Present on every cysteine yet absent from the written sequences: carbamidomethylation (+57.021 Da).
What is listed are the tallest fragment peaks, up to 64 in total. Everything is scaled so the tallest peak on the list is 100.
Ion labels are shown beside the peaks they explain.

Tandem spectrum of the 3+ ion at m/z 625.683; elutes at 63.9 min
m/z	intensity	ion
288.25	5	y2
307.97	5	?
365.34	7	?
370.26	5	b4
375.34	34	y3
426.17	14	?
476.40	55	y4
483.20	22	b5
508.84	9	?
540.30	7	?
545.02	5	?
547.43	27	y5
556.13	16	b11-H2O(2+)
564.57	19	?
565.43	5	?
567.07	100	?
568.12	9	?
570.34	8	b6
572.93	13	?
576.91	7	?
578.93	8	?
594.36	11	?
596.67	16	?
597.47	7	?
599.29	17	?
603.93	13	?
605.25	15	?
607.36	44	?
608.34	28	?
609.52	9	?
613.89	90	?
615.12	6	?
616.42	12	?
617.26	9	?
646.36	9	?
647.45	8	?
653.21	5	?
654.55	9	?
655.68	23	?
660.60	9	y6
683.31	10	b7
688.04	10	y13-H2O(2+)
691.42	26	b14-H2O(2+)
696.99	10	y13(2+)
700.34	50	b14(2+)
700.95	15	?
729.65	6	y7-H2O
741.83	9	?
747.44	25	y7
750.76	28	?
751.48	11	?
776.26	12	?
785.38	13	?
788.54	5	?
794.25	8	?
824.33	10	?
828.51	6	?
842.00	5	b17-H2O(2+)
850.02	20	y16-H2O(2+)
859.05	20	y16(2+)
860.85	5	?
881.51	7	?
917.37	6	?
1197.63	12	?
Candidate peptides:
  ASPNLSLFNAISLATSIR 0.99
PTMs: none
Molecular formula: C83H139N23O26
Monoisotopic mass: 1874.0262 Da
Precursor neutral mass: 1874.027 Da
Residues the ladder does not order: A1-S2, P3-N4, F8-I11, I17-R18

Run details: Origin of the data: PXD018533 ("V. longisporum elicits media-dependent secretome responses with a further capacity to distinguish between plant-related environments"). The analysed material came from Verticillium longisporum. Recorded for this sample: strain: Vl43; material: culture supernatant (exoproteome); medium: simulated xylem medium; time: 4 days in test medium after 4 days pre-culture. The protein sample was treated with trypsin for digestion. Mass spectrometer: LTQ Orbitrap Velos. Fragmentation method: CID. Fragment masses are of low resolution, good to about 0.5 m/z.